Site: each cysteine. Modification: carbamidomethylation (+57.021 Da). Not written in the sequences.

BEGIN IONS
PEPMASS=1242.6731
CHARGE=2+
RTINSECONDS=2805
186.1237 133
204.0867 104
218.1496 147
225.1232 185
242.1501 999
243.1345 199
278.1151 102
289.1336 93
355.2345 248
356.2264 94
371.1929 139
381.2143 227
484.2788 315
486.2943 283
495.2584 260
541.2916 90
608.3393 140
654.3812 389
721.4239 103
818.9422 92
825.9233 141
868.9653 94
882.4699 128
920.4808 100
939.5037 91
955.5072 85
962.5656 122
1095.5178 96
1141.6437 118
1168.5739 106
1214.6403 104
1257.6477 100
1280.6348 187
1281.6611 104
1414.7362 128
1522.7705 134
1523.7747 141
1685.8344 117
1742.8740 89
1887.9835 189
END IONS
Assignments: 186.1237 [GK internal], 218.1496 [y2], 225.1232 [b2-NH3], 242.1501 [b2], 243.1345 [IE internal], 278.1151 [NY internal], 289.1336 [KC internal], 355.2345 [b3], 371.1929 [QIE internal], 381.2143 [y3], 484.2788 [b4], 495.2584 [y4], 608.3393 [y5], 654.3812 [b6], 721.4239 [y6], 825.9233 [b14(2+)], 882.4699 [b15(2+)], 962.5656 [y8], 1141.6437 [b10], 1214.6403 [y10], 1414.7362 [y12], 1522.7705 [b13], 1523.7747 [b13 isotope], 1685.8344 [y14-NH3], 1887.9835 [y16]
Top candidate: LQIELGKCKAEHDQLLLNYAK (confidence 99%)
Monoisotopic mass: 2483.3206 Da
Error: +4.4 ppm
Cleavages seen: 15 of 20
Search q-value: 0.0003
Protein: Lamin-B1 (LMNB1, P20700)
Residues: 103-123
Neutral mass: 2483.332 Da
Order not shown by the fragments: L1-Q2, K7-K9, H12-D13, A20-K21

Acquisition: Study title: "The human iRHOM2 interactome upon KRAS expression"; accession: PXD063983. The sample under study is from Homo sapiens. Conditions of this sample: material: cells (anti-HA immunoprecipitate); genotype: empty vector; treatment: GFP control; medium: DMEM high glucose with 10% FBS; extract: anti-HA pull-down, on-bead tryptic digest. Protease for the digest: trypsin. Setup: Q Exactive, HCD.